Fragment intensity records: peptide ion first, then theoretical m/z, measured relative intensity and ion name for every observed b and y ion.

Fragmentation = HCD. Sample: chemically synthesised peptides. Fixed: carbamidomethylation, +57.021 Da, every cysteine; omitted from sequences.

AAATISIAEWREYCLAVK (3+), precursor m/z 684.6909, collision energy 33
143.0815	55	b(2)
147.1128	36	y(1)
214.1186	22	b(3)
246.1812	27	y(2)
315.1663	17	b(4)
317.2183	14	y(3)
428.2504	2	b(5)
430.3024	5	y(4)
590.3331	4	y(5)
612.8134	14	y(9)^2
677.3347	7	y(10)^2
712.8532	24	y(11)^2
753.3964	5	y(6)
769.3952	23	y(12)^2
812.9113	100	y(13)^2
869.4532	38	y(14)^2
882.4390	5	y(7)
919.9771	28	y(15)^2
953.4800	2	b(17)^2
955.4957	30	y(16)^2
991.0142	3	y(17)^2
1038.5400	2	y(8)
1224.6194	5	y(9)
1353.6620	3	y(10)
1424.6991	6	y(11)
1624.8152	2	y(13)

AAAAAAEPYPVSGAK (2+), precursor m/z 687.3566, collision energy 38
143.0815	58	b(2)
147.1128	9	y(1)
214.1186	100	b(3)
218.1499	3	y(2)
275.1714	8	y(3)
285.1557	55	b(4)
356.1928	29	b(5)
362.2034	39	y(4)
409.7240	2	y(8)^2
427.2299	6	b(6)
461.2718	3	y(5)
556.2725	1	b(7)
558.3246	99	y(6)
721.3879	11	y(7)
818.4407	54	y(8)
947.4833	7	y(9)
1018.5204	11	y(10)
1089.5575	7	y(11)
1160.5946	2	y(12)

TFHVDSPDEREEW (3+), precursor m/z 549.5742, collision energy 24
205.0972	35	y(1)
249.1234	2	b(2)
300.6425	2	b(5)^2
334.1397	1	y(2)
344.1585	3	b(6)^2
374.6667	1	y(5)^2
386.1823	10	b(3)
392.6848	5	b(7)^2
432.1801	1	y(6)^2
450.1983	8	b(8)^2
480.7065	34	y(7)^2
485.2507	7	b(4)
514.7196	1	b(9)^2
524.2225	3	y(8)^2
592.7702	5	b(10)^2
600.2776	9	b(5)
619.2834	7	y(4)
631.2702	1	y(10)^2
657.2914	12	b(11)^2
687.3097	33	b(6)
699.7997	4	y(11)^2
721.8127	100	b(12)^2
748.3260	15	y(5)
773.3339	1	y(12)^2
863.3530	16	y(6)
899.3893	5	b(8)
960.4058	4	y(7)
1028.4320	1	b(9)
1047.4377	1	y(8)
1162.4647	1	y(9)

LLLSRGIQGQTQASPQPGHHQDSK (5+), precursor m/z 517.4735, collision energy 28
147.1128	3	y(1)
227.1754	38	b(2)
234.1448	24	y(2)
307.6483	2	y(5)^2
340.2595	2	b(3)
349.1718	2	y(3)
376.1777	1	y(6)^2
377.2527	1	b(7)^2
377.5161	22	y(10)^3
406.5268	5	y(11)^3
441.2820	4	b(8)^2
453.2148	29	y(8)^2
469.7927	3	b(9)^2
472.8920	2	y(13)^3
477.2303	3	y(4)
506.5746	4	y(14)^3
517.2441	50	y(9)^2
533.8220	13	b(10)^2
565.7705	100	y(10)^2
584.3458	13	b(11)^2
609.2865	37	y(11)^2
640.4141	3	b(6)
644.8051	61	y(12)^2
648.3751	7	b(12)^2
683.8937	8	b(13)^2
708.8344	8	y(13)^2
751.3482	4	y(6)
753.4981	7	b(7)
759.3582	11	y(14)^2
881.5567	8	b(8)
905.4224	42	y(8)
938.5782	3	b(9)
1066.6367	3	b(10)
1130.5337	2	y(10)

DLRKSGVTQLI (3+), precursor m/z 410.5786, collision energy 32
132.1019	100	y(1)
229.1183	6	b(2)
245.1860	13	y(2)
329.1876	2	b(6)^2
378.7218	16	b(7)^2
385.2194	12	b(3)
429.2456	22	b(8)^2
493.2749	47	b(9)^2
513.3143	5	b(4)
549.8170	7	b(10)^2
600.3464	2	b(5)
657.3679	6	b(6)
756.4363	17	b(7)
857.4839	4	b(8)
985.5425	6	b(9)

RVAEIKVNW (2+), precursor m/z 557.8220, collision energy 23
205.0972	19	y(1)
319.1401	86	y(2)
398.7556	26	b(7)^2
418.2085	20	y(3)
455.7771	75	b(8)^2
546.3035	21	y(4)
569.3406	56	b(5)
659.3875	18	y(5)
697.4355	58	b(6)
796.5040	100	b(7)

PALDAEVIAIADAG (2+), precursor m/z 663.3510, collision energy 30
147.0764	40	y(2)
169.0972	9	b(2)
262.1034	13	y(3)
282.1812	8	b(3)
333.1405	15	y(4)
397.2082	26	b(4)
446.2245	8	y(5)
468.2453	12	b(5)
517.2617	8	y(6)
597.2878	35	b(6)
696.3563	78	b(7)
809.4404	48	b(8)
880.4775	100	b(9)
993.5615	11	b(10)
1179.6256	5	b(12)

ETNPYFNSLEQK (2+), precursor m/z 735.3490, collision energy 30
147.1128	9	y(1)
231.0975	12	b(2)
275.1714	16	y(2)
345.1405	9	b(3)
404.2140	11	y(3)
442.1932	1	b(4)
514.7560	2	y(8)^2
517.2980	9	y(4)
563.2824	56	y(9)^2
604.3301	20	y(5)
620.3038	8	y(10)^2
718.3730	46	y(6)
752.3250	1	b(6)
865.4414	73	y(7)
1028.5048	31	y(8)
1125.5575	100	y(9)
1239.6005	10	y(10)